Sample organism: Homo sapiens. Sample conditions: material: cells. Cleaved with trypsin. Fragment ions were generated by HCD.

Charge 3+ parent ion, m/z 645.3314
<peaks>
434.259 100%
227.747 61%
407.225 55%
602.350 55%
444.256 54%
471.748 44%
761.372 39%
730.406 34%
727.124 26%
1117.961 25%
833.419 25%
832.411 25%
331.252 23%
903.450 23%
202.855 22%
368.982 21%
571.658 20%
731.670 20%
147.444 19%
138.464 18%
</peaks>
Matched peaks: b1 (434.259) | y4 (444.256) | b3 (602.350) | b4 (730.406) | y7 (761.372) | y8 (832.411) | y8 isotope (833.419) | y9 (903.450)
Match: [+304.2071]-EPAQTEAAASTEPATR, 0.90
Mass error: +0.5 ppm; Explained intensity: 50%; Backbone bonds with an ion: 7 of 15; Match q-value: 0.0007; From protein: ATP-dependent RNA helicase DDX51 (DDX51, Q8N8A6); Precursor neutral mass: 1932.972 Da